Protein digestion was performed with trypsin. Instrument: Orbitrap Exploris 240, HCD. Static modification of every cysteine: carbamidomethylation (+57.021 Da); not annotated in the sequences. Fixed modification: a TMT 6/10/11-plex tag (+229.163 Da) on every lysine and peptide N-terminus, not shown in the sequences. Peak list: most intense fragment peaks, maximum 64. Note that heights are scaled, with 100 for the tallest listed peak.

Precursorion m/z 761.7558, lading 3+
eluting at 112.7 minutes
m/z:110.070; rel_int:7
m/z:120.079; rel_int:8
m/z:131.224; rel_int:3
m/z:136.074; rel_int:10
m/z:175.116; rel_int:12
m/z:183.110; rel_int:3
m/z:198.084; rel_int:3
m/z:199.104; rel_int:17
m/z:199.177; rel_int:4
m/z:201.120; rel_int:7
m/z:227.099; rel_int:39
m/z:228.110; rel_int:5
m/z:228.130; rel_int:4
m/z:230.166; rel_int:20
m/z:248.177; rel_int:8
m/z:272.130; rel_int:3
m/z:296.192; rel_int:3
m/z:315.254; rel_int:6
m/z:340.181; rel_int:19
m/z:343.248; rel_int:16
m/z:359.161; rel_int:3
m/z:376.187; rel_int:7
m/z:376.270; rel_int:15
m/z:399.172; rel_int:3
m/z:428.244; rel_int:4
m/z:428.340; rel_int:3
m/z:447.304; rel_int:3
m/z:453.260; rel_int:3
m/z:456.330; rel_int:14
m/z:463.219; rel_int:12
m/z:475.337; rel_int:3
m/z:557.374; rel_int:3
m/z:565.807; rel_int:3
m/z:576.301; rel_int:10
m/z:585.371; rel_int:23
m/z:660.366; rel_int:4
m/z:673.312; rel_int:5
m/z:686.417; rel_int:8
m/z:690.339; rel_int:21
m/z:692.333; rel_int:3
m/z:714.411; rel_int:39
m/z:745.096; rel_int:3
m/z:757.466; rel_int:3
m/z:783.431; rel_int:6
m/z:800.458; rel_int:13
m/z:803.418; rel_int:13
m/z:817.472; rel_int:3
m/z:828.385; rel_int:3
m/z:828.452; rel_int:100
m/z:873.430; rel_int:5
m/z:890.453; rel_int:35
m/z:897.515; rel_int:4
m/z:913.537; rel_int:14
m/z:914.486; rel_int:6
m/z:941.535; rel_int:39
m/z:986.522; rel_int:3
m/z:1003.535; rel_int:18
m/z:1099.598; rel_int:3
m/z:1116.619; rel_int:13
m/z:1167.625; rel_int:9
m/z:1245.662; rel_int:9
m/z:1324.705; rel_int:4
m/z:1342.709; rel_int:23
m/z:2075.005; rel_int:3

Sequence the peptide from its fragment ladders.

Precursor: m/z 761.7558; charge: 3+; neutral mass: 2282.246 Da.

The y series goes from the C-terminus, and its starting value is water plus a proton (19.018):
y1 175.116: +156.098 = R
y3 376.187: +201.071 = possibly N + S (order not shown)
y4 463.219: +87.032 = S
y5 576.301: +113.082 = L/I
y6 690.339: +114.038 = N
y7 803.418: +113.079 = L/I
y8 890.453: +87.035 = S
y9 1003.535: +113.082 = L/I
y10 1116.619: +113.084 = L/I
y11 1245.662: +129.043 = E
y12 1342.709: +97.047 = P
Mass difference, last y ion to MH+: 940.54 = residues left unassigned

Starting from a proton (1.007), the b series reads from the N-terminus:
b1 343.248: +342.241 = L/I with the terminal +229.16
b2 456.330: +113.082 = L/I
b3 585.371: +129.041 = E
b4 714.411: +129.040 = E
b5 828.452: +114.041 = N
b6 941.535: +113.083 = L/I
b8 1167.625: +226.090 = possibly E + P (order not shown)

What the steps support is LLEENLPELLSLNLS{201.071}R; they leave the rest open. Any L could be I.

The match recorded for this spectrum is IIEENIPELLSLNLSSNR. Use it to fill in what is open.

201.071 Da is SN, whose residues add up to 201.075.
The peptide's calculated mass is 2282.268 Da.

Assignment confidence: 99%
Marked peaks: 175.116 is y1 +R, 376.187 is y3 +SN, 463.219 is y4 +S, 576.301 is y5 +L, 690.339 is y6 +N, 803.418 is y7 +L, 890.453 is y8 +S, 1003.535 is y9 +L, 1116.619 is y10 +L, 1245.662 is y11 +E, 1342.709 is y12 +P, 343.248 is b1 +I, 456.330 is b2 +I, 585.371 is b3 +E, 714.411 is b4 +E, 828.452 is b5 +N, 941.535 is b6 +I, 1167.625 is b8 +PE, 272.130 is y2-17, 359.161 is y3-17, 673.312 is y6-17, 873.430 is y8-17, 1099.598 is y10-17, 1324.705 is y12-18, 315.254 is a1, 428.340 is a2, 557.374 is a3, 686.417 is a4, 800.458 is a5, 913.537 is a6, 183.110 is internal LS-18, 199.104 is internal PE-28, 201.120 is internal LS, 227.099 is internal PE, 228.130 is internal NI, 340.181 is internal IPE, 428.244 is internal LSLN, 453.260 is internal IPEL, 230.166 is tag ion